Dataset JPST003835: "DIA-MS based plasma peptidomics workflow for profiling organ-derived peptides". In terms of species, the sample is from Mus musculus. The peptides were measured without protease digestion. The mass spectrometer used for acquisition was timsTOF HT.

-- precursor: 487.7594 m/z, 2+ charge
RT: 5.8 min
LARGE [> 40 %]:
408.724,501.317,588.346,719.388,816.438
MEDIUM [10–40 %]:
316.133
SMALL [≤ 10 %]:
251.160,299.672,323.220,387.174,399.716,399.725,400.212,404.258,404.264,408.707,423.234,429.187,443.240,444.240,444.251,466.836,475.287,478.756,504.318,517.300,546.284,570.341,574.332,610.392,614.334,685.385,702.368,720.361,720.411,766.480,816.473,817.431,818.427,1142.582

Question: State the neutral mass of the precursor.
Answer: The expression (m/z − 1.00728) × 2 evaluates to 973.504 Da.

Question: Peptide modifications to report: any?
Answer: None.

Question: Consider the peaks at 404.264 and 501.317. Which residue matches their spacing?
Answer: The step is 97.053; proline (P) has residue mass 97.053 and matches it.

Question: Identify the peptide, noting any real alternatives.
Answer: SAPMSPTKR
Est. probability: 99%

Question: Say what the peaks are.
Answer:
y4^2 251.160
internal PMS 316.133
b4 387.174
y7-H2O^2 399.716
y7-NH3^2 400.212
y3 404.264
y7^2 408.724
y8^2 444.240
p-H2O^2 478.756
y4 501.317
y5-H2O 570.341
y5 588.346
y6-NH3 702.368
y6 719.388
y7 816.438

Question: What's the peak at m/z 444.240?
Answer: The ion observed at m/z 444.240 is y8^2. It represents the last 8 residues (APMSPTKR), charge 2+.

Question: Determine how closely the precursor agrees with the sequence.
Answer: The calculated m/z equals 487.7580; accordingly, the error equals +2.8 ppm.